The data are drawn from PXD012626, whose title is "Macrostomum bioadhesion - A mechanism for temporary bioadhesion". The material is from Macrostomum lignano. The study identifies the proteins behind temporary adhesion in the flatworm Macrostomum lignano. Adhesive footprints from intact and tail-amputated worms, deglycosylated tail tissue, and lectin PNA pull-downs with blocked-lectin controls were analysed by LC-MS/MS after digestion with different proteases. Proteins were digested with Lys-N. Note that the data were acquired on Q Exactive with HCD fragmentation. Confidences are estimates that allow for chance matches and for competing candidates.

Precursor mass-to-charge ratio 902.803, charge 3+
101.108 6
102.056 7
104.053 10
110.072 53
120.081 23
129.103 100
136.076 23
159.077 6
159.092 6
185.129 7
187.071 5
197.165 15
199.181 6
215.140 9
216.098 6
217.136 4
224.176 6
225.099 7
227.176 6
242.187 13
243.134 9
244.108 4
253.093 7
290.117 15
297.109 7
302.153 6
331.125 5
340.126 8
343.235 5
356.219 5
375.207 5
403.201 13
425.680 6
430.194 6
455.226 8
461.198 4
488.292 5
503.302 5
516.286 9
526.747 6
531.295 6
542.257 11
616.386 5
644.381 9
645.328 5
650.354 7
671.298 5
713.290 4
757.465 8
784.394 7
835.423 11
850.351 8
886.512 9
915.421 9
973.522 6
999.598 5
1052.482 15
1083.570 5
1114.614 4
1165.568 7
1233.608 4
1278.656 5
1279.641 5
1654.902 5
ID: KITGMLLEIDNAELLHMLESHDAL, confident
PTMs: none; Cleavages seen: 17 of 23; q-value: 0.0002; Observed mass: 2705.387 Da
Fragment annotation: immonium H 110.072, int. TGM 290.117, y9 1052.482, b2 242.187, int. ITGM 403.201, y5 542.257, immonium M 104.053, b8 886.512, y8 915.421, b6 644.381, int. SHD 340.126, y4 455.226, b7 757.465, y7 784.394, y10 1165.568, y2-H2O 185.129, immonium E 102.056, b12^2 650.354, b2-H2O 224.176, int. GML 302.153, b5 531.295, y9^2 526.747, a1 101.108, y6 671.298, int. LLE 356.219, b9 999.598, b23-NH3^2 1279.641, y11 1278.656, a5 503.302, a6 616.386, b3 343.235, b15 1654.902, b10 1114.614